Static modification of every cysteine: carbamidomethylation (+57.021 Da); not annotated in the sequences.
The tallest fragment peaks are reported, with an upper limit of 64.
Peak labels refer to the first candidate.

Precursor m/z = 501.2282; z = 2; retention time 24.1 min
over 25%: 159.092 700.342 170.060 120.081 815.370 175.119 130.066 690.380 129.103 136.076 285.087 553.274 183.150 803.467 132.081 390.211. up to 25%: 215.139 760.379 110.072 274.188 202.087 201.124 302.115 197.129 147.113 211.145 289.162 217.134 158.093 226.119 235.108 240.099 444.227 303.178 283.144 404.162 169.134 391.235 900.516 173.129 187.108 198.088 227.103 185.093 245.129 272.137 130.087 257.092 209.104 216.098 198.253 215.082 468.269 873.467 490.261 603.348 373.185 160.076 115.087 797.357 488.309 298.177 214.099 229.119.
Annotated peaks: 159.09 -> imm(W); 700.34 -> y5; 120.08 -> imm(F); 815.37 -> y6; 175.12 -> y1; 136.08 -> imm(Y); 553.27 -> y4; 390.21 -> y3; 302.12 -> b2; 289.16 -> y2; 158.09 -> y1-NH3; 198.09 -> int(TN-H2O); 272.14 -> y2-NH3; 216.10 -> int(TN); 373.19 -> y3-NH3; 797.36 -> y6-H2O
Top hit: WDFYTNR
Confidence in the match: 99%
Modifications: none
Elemental formula: C47H60N12O13
Monoisotopic mass: 1000.4403 Da
Mass error: +1.6 ppm
Matched intensity: 44%
From protein: Prolactin-inducible protein (PIP, P12273)
Location: 100-106
Organism: Homo sapiens
Neutral mass: 1000.442 Da
Cleavage: one end was not made by the enzyme
Order not fixed by the main ion series: none

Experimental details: Sample from Homo sapiens. enzyme=trypsin. Acquired on Q Exactive HF.